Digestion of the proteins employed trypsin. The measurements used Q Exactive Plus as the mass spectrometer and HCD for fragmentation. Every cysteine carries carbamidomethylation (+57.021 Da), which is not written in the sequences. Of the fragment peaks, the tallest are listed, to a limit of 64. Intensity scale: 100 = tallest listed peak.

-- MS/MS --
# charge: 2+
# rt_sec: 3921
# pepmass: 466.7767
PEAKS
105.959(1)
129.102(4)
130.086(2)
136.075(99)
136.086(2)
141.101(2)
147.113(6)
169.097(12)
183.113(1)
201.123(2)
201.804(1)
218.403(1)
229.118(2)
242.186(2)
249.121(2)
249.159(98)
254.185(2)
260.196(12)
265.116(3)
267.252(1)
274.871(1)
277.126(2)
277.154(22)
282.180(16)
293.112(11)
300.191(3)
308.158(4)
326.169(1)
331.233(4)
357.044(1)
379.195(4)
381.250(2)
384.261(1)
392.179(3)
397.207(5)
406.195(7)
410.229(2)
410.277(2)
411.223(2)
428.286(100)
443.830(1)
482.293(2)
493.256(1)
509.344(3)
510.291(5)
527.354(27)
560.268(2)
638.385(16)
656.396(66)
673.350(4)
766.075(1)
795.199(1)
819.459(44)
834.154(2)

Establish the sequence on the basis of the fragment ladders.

The neutral mass of the precursor (m/z 466.7767, 2+) is 931.539 Da.

The y ladder begins at 19.018 (water plus a proton) and is read from the C-terminus:
y1 147.113: +128.095 = K
y2 260.196: +113.083 = L/I
y3 331.233: +71.037 = A
y4 428.286: +97.053 = P
y5 527.354: +99.068 = V
y6 656.396: +129.042 = E
y7 819.459: +163.063 = Y
Delta mass, final y ion to intact peptide (MH+): 113.09 = L/I

b-ion ladder, read starting at the N-terminus, from a single proton (1.007):
b2 277.154: +276.147 = perhaps L/I + Y (order unknown)
b3 406.195: +129.041 = E
b? 673.350: +267.155 = a stretch of undetermined residues
Subtract the last b ion from the whole peptide (MH+, less water): 241.19 = perhaps K + L/I (order unknown)

The matching peptide is LYEVPALK; 931.538 Da is its calculated mass. These steps cannot tell L from I.

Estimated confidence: almost certain, 99%
Peak assignments: y(1) at 147.113, y(2) at 260.196, y(3) at 331.233, y(4) at 428.286, y(5) at 527.354, y(6) at 656.396, y(7) at 819.459, y(7) 2+ at 410.229, b(2) at 277.154, b(3) at 406.195, b(6) at 673.350, y(1)-H2O at 129.102, y(1)-NH3 at 130.086, y(2)-H2O at 242.186, y(4)-H2O at 410.277, y(6)-H2O at 638.385, a(2) at 249.159, internal PA-CO at 141.101, internal PA at 169.097, internal EV-CO at 201.123, internal EV at 229.118, internal YE-CO at 265.116, internal PAL at 282.180, internal YE at 293.112, internal EVP-H2O at 308.158, internal EVP at 326.169, internal VPAL at 381.250, internal YEV at 392.179, internal EVPA at 397.207, immonium Y at 136.075